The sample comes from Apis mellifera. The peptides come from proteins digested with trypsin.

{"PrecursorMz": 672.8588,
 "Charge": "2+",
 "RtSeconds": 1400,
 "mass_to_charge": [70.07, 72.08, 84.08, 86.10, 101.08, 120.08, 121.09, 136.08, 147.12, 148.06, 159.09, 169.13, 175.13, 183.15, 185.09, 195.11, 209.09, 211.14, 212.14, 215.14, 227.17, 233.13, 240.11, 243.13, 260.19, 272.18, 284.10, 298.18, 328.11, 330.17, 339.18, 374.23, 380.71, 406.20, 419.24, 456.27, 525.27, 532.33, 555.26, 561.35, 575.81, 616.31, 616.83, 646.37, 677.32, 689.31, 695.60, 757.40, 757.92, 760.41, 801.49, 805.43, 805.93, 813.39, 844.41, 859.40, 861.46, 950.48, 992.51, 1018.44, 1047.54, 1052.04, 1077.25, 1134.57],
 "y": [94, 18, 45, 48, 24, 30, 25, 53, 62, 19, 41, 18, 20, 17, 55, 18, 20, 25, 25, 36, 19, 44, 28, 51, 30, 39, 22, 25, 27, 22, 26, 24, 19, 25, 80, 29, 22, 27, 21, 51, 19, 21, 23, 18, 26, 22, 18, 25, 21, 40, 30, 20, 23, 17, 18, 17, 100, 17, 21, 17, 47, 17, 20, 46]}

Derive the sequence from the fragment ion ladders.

The 2+ precursor ion, m/z 672.8588, has neutral mass 1343.703 Da.

y ladder (C-terminus first), start = water + proton (19.018):
y2 272.18: +253.16 = a mass that would fit P + R
y3 419.24: +147.06 = F
y4 532.33: +113.09 = L/I
y5 646.37: +114.04 = N
y6 760.41: +114.04 = N
y7 861.46: +101.05 = T
y8 1047.54: +186.08 = W
y9 1134.57: +87.03 = S
MH+ - last y ion: 210.14 = a mass that would fit L/I + P

Reading from the N-terminal end, the b series starts at a proton (1.007):
b2 211.14: +210.13 = a mass that would fit L/I + P
b3 298.18: +87.04 = S
b 813.39: +515.21 = a stretch that the mass alone does not identify

Partial sequence: <210.13>SWTNNLF<253.16>. L = Leu or Ile.

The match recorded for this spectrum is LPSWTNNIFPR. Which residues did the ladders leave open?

The gap of 210.13 is LP, calculated 210.137.
The gap of 253.16 is PR, calculated 253.154.
Calculated mass 1343.699 Da; observed 1343.703 Da.

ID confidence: 0.99
Assigned peaks: y7 = 861.46, immonium P = 70.07, y3 = 419.24, immonium L/I = 86.10, y8 = 1047.54, y9 = 1134.57, immonium W = 159.09, y6 = 760.41, y2 = 272.18, immonium F = 120.08, y4 = 532.33, b2 = 211.14, b3 = 298.18, y10^2 = 616.31, y6^2 = 380.71, y5 = 646.37, a2 = 183.15, b7 = 813.39